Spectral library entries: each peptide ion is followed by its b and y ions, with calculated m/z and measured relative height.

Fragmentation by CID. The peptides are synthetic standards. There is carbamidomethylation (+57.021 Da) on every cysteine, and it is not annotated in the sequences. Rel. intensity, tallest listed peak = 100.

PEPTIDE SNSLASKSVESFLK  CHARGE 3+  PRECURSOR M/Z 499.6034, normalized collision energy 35
648.364 = 100 <y12++>;
548.306 = 58 <y10++>;
604.848 = 34 <y11++>;
623.340 = 23 <y5+>;
688.362 = 14 <b7+>;
202.082 = 12 <b2+>;
512.787 = 11 <y9++>;
705.385 = 4 <y13++>;
494.297 = 4 <y4+>;
469.271 = 4 <y8++>;
289.114 = 3 <b3+>;
809.440 = 3 <y7+>;
405.224 = 3 <y7++>;
437.735 = 3 <b9++>;
722.408 = 2 <y6+>;
402.198 = 2 <b4+>;
473.235 = 2 <b5+>;
361.708 = 2 <y6++>;
675.849 = 1 <b13++>;
407.265 = 1 <y3+>;
560.267 = 1 <b6+>;
388.201 = 1 <b8++>;
312.174 = 1 <y5++>;
775.394 = 1 <b8+>;
874.463 = 1 <b9+>;
344.685 = 1 <b7++>;
619.307 = 1 <b12++>;
545.772 = 1 <b11++>;
260.197 = 1 <y2+>;
147.113 = 1 <y1+>;
204.136 = 1 <y3++>;
502.256 = 1 <b10++>;
1003.505 = 1 <b10+>;
1024.567 = 1 <y9+>;
247.652 = 1 <y4++>

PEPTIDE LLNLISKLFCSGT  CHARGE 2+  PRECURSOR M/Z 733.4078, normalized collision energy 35
1042.666 = 100 <b9+>;
899.429 = 97 <y8+>;
895.598 = 57 <b8+>;
1012.513 = 45 <y9+>;
424.150 = 45 <y4+>;
567.386 = 40 <b5+>;
1202.697 = 38 <b10+>;
571.218 = 34 <y5+>;
454.302 = 33 <b4+>;
812.397 = 28 <y7+>;
341.218 = 24 <b3+>;
684.302 = 18 <y6+>;
782.513 = 17 <b7+>;
645.368 = 15 <b11++>;
654.419 = 13 <b6+>;
1239.640 = 10 <y11+>;
1125.597 = 7 <y10+>;
1289.729 = 5 <b11+>;
620.324 = 5 <y11++>;
264.119 = 3 <y3+>;
227.175 = 3 <b2+>;
676.866 = 1 <y12++>;
506.760 = 1 <y9++>;
1346.750 = 1 <b12+>;
563.302 = 1 <y10++>;
448.302 = 1 <b8++>;
1352.724 = 1 <y12+>

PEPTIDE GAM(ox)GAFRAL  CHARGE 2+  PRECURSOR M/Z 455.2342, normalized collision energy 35
391.205 = 100 <y7++>;
634.367 = 55 <y6+>;
389.687 = 48 <b8++>;
506.309 = 41 <y4+>;
404.160 = 28 <b5+>;
359.240 = 16 <y3+>;
276.101 = 15 <b3+>;
707.329 = 11 <b7+>;
577.346 = 10 <y5+>;
333.123 = 9 <b4+>;
778.366 = 8 <b8+>;
551.228 = 7 <b6+>;
203.139 = 6 <y2+>;
426.723 = 4 <y8++>;
781.403 = 3 <y7+>;
354.168 = 3 <b7++>;
132.102 = 1 <y1+>;
129.066 = 1 <b2+>;
289.176 = 1 <y5++>;
317.687 = 1 <y6++>

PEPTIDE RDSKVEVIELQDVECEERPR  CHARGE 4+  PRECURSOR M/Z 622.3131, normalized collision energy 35
780.360 = 100 <y12++>;
836.902 = 74 <y13++>;
715.838 = 43 <y11++>;
537.753 = 41 <y8++>;
659.296 = 37 <y10++>;
886.436 = 35 <y14++>;
706.873 = 20 <b12++>;
771.378 = 18 <b19+++>;
487.262 = 15 <b4+>;
595.267 = 14 <y9++>;
586.331 = 14 <b5+>;
950.957 = 14 <y15++>;
464.267 = 13 <b8++>;
739.027 = 12 <b18+++>;
739.039 = 12 <y18+++>;
488.219 = 10 <y7++>;
528.788 = 9 <b9++>;
407.725 = 9 <b7++>;
358.190 = 8 <b6++>;
814.442 = 7 <b7+>;
585.330 = 7 <b10++>;
272.135 = 6 <b2+>;
272.152 = 6 <b7+++>;
272.172 = 6 <y2+>;
423.698 = 6 <y6++>;
279.161 = 5 <y4++>;
428.273 = 5 <y3+>;
558.270 = 4 <y13+++>;
927.526 = 4 <b8+>;
1000.491 = 4 <y16++>;
1029.986 = 4 <b17++>;
214.640 = 3 <y3++>;
520.575 = 3 <y12+++>;
557.315 = 3 <y4+>;
1056.568 = 3 <b9+>;
820.928 = 3 <b14++>;
477.561 = 3 <y11+++>;
649.359 = 3 <b11++>;
667.330 = 3 <y16+++>;
358.838 = 2 <y8+++>;
359.167 = 2 <b3+>;
293.669 = 2 <b5++>;
471.584 = 2 <b12+++>;
756.407 = 2 <b13++>;
591.293 = 2 <y14+++>;
965.465 = 2 <b16++>;
846.389 = 2 <y6+>;
504.607 = 2 <b13+++>;
686.993 = 2 <b17+++>;
777.381 = 2 <y19+++>;
244.135 = 2 <b4++>;
397.180 = 1 <y9+++>;
686.358 = 1 <y5+>;
309.847 = 1 <b8+++>;
439.867 = 1 <y10+++>;
390.556 = 1 <b10+++>;
600.965 = 1 <b15+++>;
975.431 = 1 <y7+>;
1074.500 = 1 <y8+>;
900.943 = 1 <b15++>;
433.242 = 1 <b11+++>;
634.307 = 1 <y15+++>;
175.119 = 1 <y1+>;
1169.652 = 1 <b10+>;
196.115 = 1 <b5+++>;
643.979 = 1 <b16+++>;
1189.527 = 1 <y9+>;
1640.849 = 1 <b14+>;
239.129 = 1 <b6+++>;
1064.539 = 1 <y17++>;
1412.738 = 1 <b12+>

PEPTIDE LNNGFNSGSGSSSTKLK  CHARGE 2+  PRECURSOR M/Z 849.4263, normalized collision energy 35
735.863 = 100 <y15++>;
1152.585 = 69 <y12+>;
1038.543 = 63 <y11+>;
951.511 = 55 <y10+>;
792.884 = 36 <y16++>;
807.457 = 31 <y8+>;
894.489 = 22 <y9+>;
650.331 = 21 <y13++>;
1356.675 = 20 <y14+>;
776.374 = 18 <b16++>;
663.404 = 17 <y6+>;
750.436 = 16 <y7+>;
1299.654 = 15 <y13+>;
678.841 = 12 <y14++>;
576.372 = 12 <y5+>;
576.796 = 12 <y12++>;
1551.740 = 11 <b16+>;
1470.718 = 10 <y15+>;
804.363 = 9 <b8+>;
1438.656 = 9 <b15+>;
660.310 = 8 <b6+>;
388.292 = 8 <y3+>;
399.199 = 7 <b4+>;
747.342 = 7 <b7+>;
489.340 = 6 <y4+>;
260.197 = 6 <y2+>;
546.267 = 5 <b5+>;
342.177 = 4 <b3+>;
719.831 = 4 <b15++>;
891.396 = 3 <b9+>;
1035.449 = 3 <b11+>;
1310.561 = 2 <b14+>;
1209.513 = 2 <b13+>;
1122.481 = 2 <b12+>;
519.775 = 2 <y11++>;
948.417 = 1 <b10+>;
476.259 = 1 <y10++>;
404.232 = 1 <y8++>

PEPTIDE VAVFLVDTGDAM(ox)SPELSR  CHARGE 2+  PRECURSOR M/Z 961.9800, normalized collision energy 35
1294.558 = 100 <y12+>;
1078.483 = 85 <y10+>;
601.330 = 80 <y5+>;
688.362 = 77 <y6+>;
1235.598 = 51 <b12+>;
1393.626 = 48 <y13+>;
1322.630 = 44 <b13+>;
1179.531 = 41 <y11+>;
835.398 = 38 <y7+>;
827.393 = 37 <y15++>;
629.402 = 36 <b6+>;
1021.462 = 34 <y9+>;
906.435 = 33 <y8+>;
530.334 = 31 <b5+>;
1088.562 = 31 <b11+>;
845.477 = 28 <b8+>;
744.429 = 22 <b7+>;
1661.809 = 19 <b16+>;
1017.525 = 16 <b10+>;
902.498 = 14 <b9+>;
1506.710 = 14 <y14+>;
876.927 = 10 <y16++>;
1548.725 = 9 <b15+>;
375.235 = 9 <y3+>;
1748.841 = 9 <b17+>;
417.250 = 5 <b4+>;
1653.779 = 3 <y15+>;
753.859 = 2 <y14++>;
504.278 = 2 <y4+>;
697.317 = 1 <y13++>;
912.446 = 1 <y17++>;
1419.682 = 1 <b14+>;
270.181 = 1 <b3+>;
647.783 = 1 <y12++>;
511.235 = 1 <y9++>